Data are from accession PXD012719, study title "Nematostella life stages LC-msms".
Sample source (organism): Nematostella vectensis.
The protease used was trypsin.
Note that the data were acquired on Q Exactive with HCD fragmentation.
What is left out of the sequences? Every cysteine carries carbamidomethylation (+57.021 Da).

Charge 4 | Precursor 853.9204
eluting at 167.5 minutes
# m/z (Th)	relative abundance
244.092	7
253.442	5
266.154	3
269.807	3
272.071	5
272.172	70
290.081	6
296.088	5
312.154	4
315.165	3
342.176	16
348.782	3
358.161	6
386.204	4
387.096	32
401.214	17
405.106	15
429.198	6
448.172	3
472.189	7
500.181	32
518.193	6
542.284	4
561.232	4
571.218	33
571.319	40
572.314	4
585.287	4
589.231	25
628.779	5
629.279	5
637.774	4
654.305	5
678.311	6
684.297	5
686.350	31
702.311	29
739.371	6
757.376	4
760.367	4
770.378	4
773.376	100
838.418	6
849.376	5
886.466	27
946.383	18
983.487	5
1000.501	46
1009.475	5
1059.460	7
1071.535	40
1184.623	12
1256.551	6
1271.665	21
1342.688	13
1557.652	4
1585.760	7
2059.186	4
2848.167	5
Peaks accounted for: 272.172 -> y2 +PR; 401.214 -> y3 +E; 571.319 -> y5 +GL; 686.350 -> y6 +D; 773.376 -> y7 +S; 886.466 -> y8 +I; 1000.501 -> y9 +N; 1071.535 -> y10 +A; 1184.623 -> y11 +L; 1271.665 -> y12 +S; 1342.688 -> y13 +A; 1585.760 -> y15 +DQ; 290.081 -> b2 +EC; 405.106 -> b3 +D; 518.193 -> b4 +L; 589.231 -> b5 +A; 702.311 -> b6 +I; 946.383 -> b8 +ED; 1059.460 -> b9 +I; 983.487 -> y9-NH3; 272.071 -> b2-H2O; 387.096 -> b3-H2O; 500.181 -> b4-H2O; 571.218 -> b5-H2O; 684.297 -> b6-H2O; 1256.551 -> b11-H2O; 561.232 -> a5; 244.092 -> int DQ; 315.165 -> int NTV; 342.176 -> int INN; 358.161 -> int IED; 386.204 -> int SLAN; 429.198 -> int AIED
Potential peptides:
  ECDLAIEDINTVINNLDQASLANISDGLEPR [near certain]
Chemical formula: C142H234N40O55S
Precursor mass error: +1.8 ppm
Explained intensity: 85%
Bond coverage: 19 of 30
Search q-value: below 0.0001
Source protein: Talin (NEMVEDRAFT_v1g159935, A7RL15)
Position in protein: 1676-1706
Protein's organism: Nematostella vectensis
Precursor neutral mass: 3411.652 Da
Order taken from the database: E1-C2, E7-D8, N10-L16, D17-Q18, G27-L28, P30-R31